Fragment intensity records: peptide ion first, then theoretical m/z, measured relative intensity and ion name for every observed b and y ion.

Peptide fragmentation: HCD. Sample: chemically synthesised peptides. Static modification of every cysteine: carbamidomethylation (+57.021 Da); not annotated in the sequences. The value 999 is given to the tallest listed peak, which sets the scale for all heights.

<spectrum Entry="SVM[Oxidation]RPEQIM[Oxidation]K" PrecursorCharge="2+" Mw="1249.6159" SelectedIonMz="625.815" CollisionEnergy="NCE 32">
<masses>294.148 294.152 957.482 147.113 844.398 490.244 407.232 422.703 716.340 479.245 1104.518 187.108</masses>
<heights>999 999 993 747 561 366 358 328 288 277 263 240</heights>
<label>"y(2)" "b(5)²⁺" "b(8)" "y(1)" "b(7)" "b(4)" "y(3)" "b(7)²⁺" "b(6)" "b(8)²⁺" "b(9)" "b(2)"</label>
</spectrum>

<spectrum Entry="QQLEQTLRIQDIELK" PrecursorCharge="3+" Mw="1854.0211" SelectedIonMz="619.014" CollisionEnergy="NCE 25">
<masses>743.417 799.959 678.896 614.867 260.197 507.801 564.343 502.324 257.124 147.113 617.350 858.493 863.989 745.409 389.239 370.208 677.360</masses>
<heights>999 981 791 579 278 208 190 140 100 83 61 60 48 45 17 17 16</heights>
<label>"y(12)²⁺" "y(13)²⁺" "y(11)²⁺" "y(10)²⁺" "y(2)" "y(8)²⁺" "y(9)²⁺" "y(4)" "b(2)" "y(1)" "y(5)" "y(7)" "y(14)²⁺" "y(6)" "y(3)" "b(3)" "b(11)²⁺"</label>
</spectrum>

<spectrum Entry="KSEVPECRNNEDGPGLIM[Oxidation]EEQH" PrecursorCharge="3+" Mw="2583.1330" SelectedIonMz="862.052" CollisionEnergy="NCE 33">
<masses>156.077 444.245 216.134 345.177 1070.955 284.135 689.256 729.818 413.178 835.365 542.221 891.907 1126.520 802.340 948.449 877.892 972.445 1228.526 957.907 1069.498 535.253 758.328 1022.428 1021.967 1120.489 672.304 1086.488 915.424 1185.010 1215.039 1151.010 607.783 830.371 493.740 563.763</masses>
<heights>999 261 135 132 131 118 117 102 96 93 90 88 74 60 56 55 29 27 27 26 26 24 23 21 15 15 15 14 14 13 10 10 9 7 5</heights>
<label>"y(1)" "b(4)" "b(2)" "b(3)" "y(18)²⁺" "y(2)" "y(5)" "b(12)²⁺" "y(3)" "b(15)²⁺" "y(4)" "b(16)²⁺" "y(10)" "y(6)" "b(17)²⁺" "y(15)²⁺" "y(8)" "y(21)²⁺" "y(16)²⁺" "y(9)" "y(9)²⁺" "b(13)²⁺" "y(17)²⁺" "b(18)²⁺" "y(19)²⁺" "b(11)²⁺" "b(19)²⁺" "y(7)" "y(20)²⁺" "b(21)²⁺" "b(20)²⁺" "b(10)²⁺" "b(7)" "b(8)²⁺" "y(10)²⁺"</label>
</spectrum>

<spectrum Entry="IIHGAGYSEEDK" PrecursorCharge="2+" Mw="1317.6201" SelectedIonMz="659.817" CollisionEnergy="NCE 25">
<masses>546.733 955.400 364.234 1092.459 603.275 827.342 898.379 262.140 1057.495 492.293 147.113 227.175 421.256 1172.522 607.257 549.314 770.320 712.378 391.182 928.452</masses>
<heights>999 222 142 105 101 46 46 43 33 27 21 20 19 19 18 12 10 10 9 6</heights>
<label>"y(10)²⁺" "y(9)" "b(3)" "y(10)" "y(11)²⁺" "y(7)" "y(8)" "y(2)" "b(10)" "b(5)" "y(1)" "b(2)" "b(4)" "b(11)" "y(5)" "b(6)" "y(6)" "b(7)" "y(3)" "b(9)"</label>
</spectrum>

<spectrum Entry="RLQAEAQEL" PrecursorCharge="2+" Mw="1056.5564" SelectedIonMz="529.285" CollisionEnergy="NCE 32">
<masses>132.102 797.426 598.331 669.368 926.469 469.288 398.251 335.188 299.669 261.145 270.192</masses>
<heights>999 795 791 505 286 197 139 72 71 55 46</heights>
<label>"y(1)" "b(7)" "b(5)" "b(6)" "b(8)" "b(4)" "b(3)" "b(6)²⁺" "b(5)²⁺" "y(2)" "b(2)"</label>
</spectrum>

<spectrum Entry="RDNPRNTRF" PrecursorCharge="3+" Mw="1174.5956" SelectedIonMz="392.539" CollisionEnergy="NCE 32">
<masses>272.135 386.178 452.741 537.278 510.254 427.715 322.187 423.235 166.086 395.720 320.170 377.191</masses>
<heights>999 905 682 623 368 274 243 202 196 175 173 138</heights>
<label>"b(2)" "b(3)" "y(7)²⁺" "y(4)" "y(8)²⁺" "b(7)²⁺" "y(2)" "y(3)" "y(1)" "y(6)²⁺" "b(5)²⁺" "b(6)²⁺"</label>
</spectrum>

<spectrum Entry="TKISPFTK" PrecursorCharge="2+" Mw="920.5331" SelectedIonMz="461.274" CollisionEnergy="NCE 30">
<masses>692.398 579.314 492.282 230.150 248.160 410.750 343.234 147.113 674.387 395.229 430.266 820.493 775.435</masses>
<heights>999 664 646 532 273 201 198 164 126 73 58 26 23</heights>
<label>"y(6)" "y(5)" "y(4)" "b(2)" "y(2)" "y(7)²⁺" "b(3)" "y(1)" "b(6)" "y(3)" "b(4)" "y(7)" "b(7)"</label>
</spectrum>

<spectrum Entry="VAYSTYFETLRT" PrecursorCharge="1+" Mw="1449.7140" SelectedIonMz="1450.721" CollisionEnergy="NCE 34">
<masses>490.298 1331.663 389.251 334.176 929.473 685.319 522.256 276.167 766.409 1030.520 171.113 1117.552 619.341 832.388 421.208 961.430</masses>
<heights>999 743 602 425 339 268 260 233 188 144 142 138 136 125 123 112</heights>
<label>"y(4)" "b(11)" "y(3)" "b(3)" "y(7)" "b(6)" "b(5)" "y(2)" "y(6)" "y(8)" "b(2)" "y(9)" "y(5)" "b(7)" "b(4)" "b(8)"</label>
</spectrum>

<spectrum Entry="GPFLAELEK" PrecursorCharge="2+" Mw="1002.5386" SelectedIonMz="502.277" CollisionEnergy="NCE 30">
<masses>589.319 849.472 702.403 155.081 302.150 473.766 147.113 518.282 276.155 389.239 728.398 415.234</masses>
<heights>999 880 826 759 550 371 305 195 185 106 75 50</heights>
<label>"y(5)" "y(7)" "y(6)" "b(2)" "b(3)" "y(8)²⁺" "y(1)" "y(4)" "y(2)" "y(3)" "b(7)" "b(4)"</label>
</spectrum>

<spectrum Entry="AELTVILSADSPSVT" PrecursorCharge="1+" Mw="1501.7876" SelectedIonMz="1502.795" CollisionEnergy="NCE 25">
<masses>1100.583 740.455 627.371 1013.551 1383.737 763.347 827.487 876.431 514.287 989.515 1284.668 898.524 403.219 490.251</masses>
<heights>999 340 325 317 293 230 217 216 147 118 102 97 64 50</heights>
<label>"b(11)" "b(7)" "b(6)" "b(10)" "b(14)" "y(8)" "b(8)" "y(9)" "b(5)" "y(10)" "b(13)" "b(9)" "y(4)" "y(5)"</label>
</spectrum>

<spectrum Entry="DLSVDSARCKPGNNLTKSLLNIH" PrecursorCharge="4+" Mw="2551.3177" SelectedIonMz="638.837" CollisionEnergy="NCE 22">
<masses>775.409 156.077 229.118 570.310 713.376 746.399 619.648 710.899 799.757 675.034 316.150 566.774</masses>
<heights>999 514 302 287 190 161 158 158 149 107 87 68</heights>
<label>"y(21)³⁺" "y(1)" "b(2)" "y(15)³⁺" "y(19)³⁺" "y(20)³⁺" "b(17)³⁺" "y(13)²⁺" "b(22)³⁺" "y(18)³⁺" "b(3)" "b(10)²⁺"</label>
</spectrum>

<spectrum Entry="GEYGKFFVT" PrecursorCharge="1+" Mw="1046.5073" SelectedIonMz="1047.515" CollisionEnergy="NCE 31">
<masses>682.320 829.388 928.456 535.251 407.156 350.135 641.366 187.071 698.387 861.451 219.134 366.202 513.271</masses>
<heights>999 606 429 291 270 193 106 105 78 40 19 16 12</heights>
<label>"b(6)" "b(7)" "b(8)" "b(5)" "b(4)" "b(3)" "y(5)" "b(2)" "y(6)" "y(7)" "y(2)" "y(3)" "y(4)"</label>
</spectrum>